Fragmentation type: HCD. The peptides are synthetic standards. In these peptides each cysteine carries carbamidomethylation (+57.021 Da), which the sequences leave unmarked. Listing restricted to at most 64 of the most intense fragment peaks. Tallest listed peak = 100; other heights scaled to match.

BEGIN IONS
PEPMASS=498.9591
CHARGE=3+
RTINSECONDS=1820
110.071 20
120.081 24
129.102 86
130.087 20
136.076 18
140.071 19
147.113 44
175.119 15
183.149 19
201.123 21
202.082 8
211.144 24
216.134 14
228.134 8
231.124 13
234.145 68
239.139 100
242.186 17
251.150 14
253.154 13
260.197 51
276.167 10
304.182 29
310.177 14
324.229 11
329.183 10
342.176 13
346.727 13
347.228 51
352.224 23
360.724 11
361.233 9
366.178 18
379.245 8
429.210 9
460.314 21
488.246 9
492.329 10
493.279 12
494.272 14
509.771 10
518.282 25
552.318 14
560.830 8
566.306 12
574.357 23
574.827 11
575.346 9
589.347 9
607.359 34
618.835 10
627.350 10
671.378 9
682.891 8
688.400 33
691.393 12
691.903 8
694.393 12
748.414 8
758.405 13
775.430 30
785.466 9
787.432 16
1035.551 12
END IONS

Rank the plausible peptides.
IKHLDLSNNLISK, high

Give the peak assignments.
immonium H = 110.071 | y1-H2O = 129.102 | y1-NH3 = 130.087 | y1 = 147.113 | internal LS = 201.123 | internal SN = 202.082 | y2-H2O = 216.134 | internal NL = 228.134 | y2 = 234.145 | b2 = 242.186 | internal HL = 251.150 | b5++ = 304.182 | internal NNL = 342.176 | y3 = 347.228 | b6++ = 360.724 | b3-H2O = 361.233 | internal HLD = 366.178 | b3 = 379.245 | internal LSNN = 429.210 | y4 = 460.314 | b4 = 492.329 | precursor-NH3+++ = 493.279 | internal KHLD = 494.272 | b9-NH3++ = 509.771 | b9++ = 518.282 | b10-NH3++ = 566.306 | y5 = 574.357 | b10++ = 574.827 | b5-H2O = 589.347 | b5 = 607.359 | y11-NH3++ = 618.835 | y11++ = 627.350 | y6-NH3 = 671.378 | y6 = 688.400 | y12++ = 691.393 | y7-NH3 = 758.405 | y7 = 775.430 | b9 = 1035.551

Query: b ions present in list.
b2, b3, b4, b5, b6, b9 and b10.